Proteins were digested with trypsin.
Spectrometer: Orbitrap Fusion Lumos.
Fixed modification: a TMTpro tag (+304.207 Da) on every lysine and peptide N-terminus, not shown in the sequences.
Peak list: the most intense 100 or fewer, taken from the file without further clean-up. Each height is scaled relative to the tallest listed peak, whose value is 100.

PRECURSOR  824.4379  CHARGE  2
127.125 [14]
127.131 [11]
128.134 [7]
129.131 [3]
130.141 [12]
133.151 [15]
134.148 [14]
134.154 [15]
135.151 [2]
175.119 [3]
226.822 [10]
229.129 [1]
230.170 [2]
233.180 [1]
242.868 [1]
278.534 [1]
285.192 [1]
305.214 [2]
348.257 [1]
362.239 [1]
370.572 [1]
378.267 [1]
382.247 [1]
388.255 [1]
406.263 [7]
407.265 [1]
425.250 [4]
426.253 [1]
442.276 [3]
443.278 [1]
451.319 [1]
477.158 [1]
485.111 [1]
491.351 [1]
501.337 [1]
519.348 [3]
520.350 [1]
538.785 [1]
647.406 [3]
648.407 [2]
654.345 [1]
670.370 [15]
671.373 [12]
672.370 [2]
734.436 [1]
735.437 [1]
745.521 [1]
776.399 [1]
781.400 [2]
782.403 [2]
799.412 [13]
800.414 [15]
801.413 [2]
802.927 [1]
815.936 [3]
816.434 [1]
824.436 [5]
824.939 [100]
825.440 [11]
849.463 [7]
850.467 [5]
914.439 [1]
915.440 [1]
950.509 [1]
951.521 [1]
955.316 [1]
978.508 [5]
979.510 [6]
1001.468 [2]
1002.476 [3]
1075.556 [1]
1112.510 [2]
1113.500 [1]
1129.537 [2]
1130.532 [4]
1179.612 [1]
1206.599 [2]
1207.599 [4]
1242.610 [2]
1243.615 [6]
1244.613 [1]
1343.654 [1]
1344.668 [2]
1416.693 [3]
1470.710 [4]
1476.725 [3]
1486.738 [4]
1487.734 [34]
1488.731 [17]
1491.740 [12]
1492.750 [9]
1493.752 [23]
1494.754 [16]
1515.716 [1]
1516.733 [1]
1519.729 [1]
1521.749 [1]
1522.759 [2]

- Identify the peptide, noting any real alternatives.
  TLQSDEPMPVAR (confidence 99%)

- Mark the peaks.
  m/z 127.13: reporter
m/z 127.13: reporter
m/z 128.13: reporter
m/z 129.13: reporter
m/z 130.14: reporter
m/z 133.15: reporter
m/z 134.15: reporter
m/z 134.15: reporter
m/z 135.15: reporter
m/z 175.12: y1
m/z 229.13: y2-NH3
m/z 305.21: whole tag
m/z 378.27: a1
m/z 406.26: b1
m/z 407.27: b1 iso1
m/z 425.25: y4-NH3
m/z 426.25: y4-NH3 iso1
m/z 442.28: y4
m/z 443.28: y4 iso1
m/z 491.35: a2
m/z 501.34: b2-H2O
m/z 519.35: b2
m/z 520.35: b2 iso1
m/z 647.41: b3
m/z 648.41: b3 iso1
m/z 670.37: y6
m/z 671.37: y6 iso1
m/z 672.37: y6 iso2
m/z 734.44: b4
m/z 735.44: b4 iso1
m/z 781.40: y7-H2O
m/z 782.40: y7-H2O iso1
m/z 799.41: y7
m/z 824.44: precursor²⁺
m/z 849.46: b5
m/z 850.47: b5 iso1
m/z 914.44: y8
m/z 950.51: a6
m/z 951.52: a6 iso1
m/z 978.51: b6
m/z 979.51: b6 iso1
m/z 1001.47: y9
m/z 1002.48: y9 iso1
m/z 1075.56: b7
m/z 1112.51: y10-NH3
m/z 1129.54: y10
m/z 1206.60: b8
m/z 1242.61: y11

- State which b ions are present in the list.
  b1, b2, b3, b4, b5, b6, b7 and b8.

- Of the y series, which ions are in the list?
  y1, y4, y6, y7, y8, y9, y10 and y11.

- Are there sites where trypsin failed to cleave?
  Missed sites: 0.